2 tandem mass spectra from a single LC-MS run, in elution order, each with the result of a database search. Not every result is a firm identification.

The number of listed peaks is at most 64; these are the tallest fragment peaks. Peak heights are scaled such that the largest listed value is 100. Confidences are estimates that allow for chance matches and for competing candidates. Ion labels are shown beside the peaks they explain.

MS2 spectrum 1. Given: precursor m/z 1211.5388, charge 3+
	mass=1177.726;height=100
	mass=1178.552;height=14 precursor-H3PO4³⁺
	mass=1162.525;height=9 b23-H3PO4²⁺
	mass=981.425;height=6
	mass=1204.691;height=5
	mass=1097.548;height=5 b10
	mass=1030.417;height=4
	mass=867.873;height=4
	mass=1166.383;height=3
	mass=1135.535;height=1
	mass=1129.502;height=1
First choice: QEPVKTEMGPPPS(ph)PASTC(cam)SDASSIASSASMPYKR via the M+1 peak (confidence 20%) / QEPVKTEMGPPPSPASTC(cam)S(ph)DASSIASSASMPYKR via the M+1 peak (confidence 5%) / QEPVKTEMGPPPSPASTC(cam)SDAS(ph)SIASSASMPYKR via the M+1 peak (confidence 5%) / QEPVKTEMGPPPSPAS(ph)TC(cam)SDASSIASSASMPYKR via the M+1 peak (confidence 5%) / none of these (confidence 65%)
Positional isomers that this scan does not fully resolve.

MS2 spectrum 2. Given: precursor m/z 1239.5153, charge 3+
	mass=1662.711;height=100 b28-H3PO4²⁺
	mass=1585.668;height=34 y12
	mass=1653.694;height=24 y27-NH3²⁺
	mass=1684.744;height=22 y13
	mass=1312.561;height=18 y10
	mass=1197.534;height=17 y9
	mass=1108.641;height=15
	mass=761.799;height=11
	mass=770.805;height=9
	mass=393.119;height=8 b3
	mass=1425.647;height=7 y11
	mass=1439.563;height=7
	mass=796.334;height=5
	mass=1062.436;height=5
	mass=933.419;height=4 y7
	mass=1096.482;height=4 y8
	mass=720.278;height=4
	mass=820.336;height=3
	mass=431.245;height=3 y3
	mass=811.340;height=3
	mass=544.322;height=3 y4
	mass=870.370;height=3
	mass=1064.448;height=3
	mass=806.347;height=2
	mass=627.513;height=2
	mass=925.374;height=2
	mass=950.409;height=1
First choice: S(ph)PQPPVEEEDEHFDDTVVC(cam)LDTYNC(cam)DLHFK via the M+1 peak (confidence 90%)
Residues the ladder does not order: S1-Q3, P4-V17, N24-D26, H28-K30

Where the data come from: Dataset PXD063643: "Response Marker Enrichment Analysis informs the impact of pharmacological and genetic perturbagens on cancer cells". Species: Homo sapiens. Experimental condition: strain: P31/FUJ; material: acute myeloid leukaemia cell line cells; health: acute myeloid leukaemia; treatment: cytarabine; dose: 2 µM; time: 2 h; extract: phosphopeptide enrichment (TiO2). Digested with trypsin. Instrument: Q Exactive.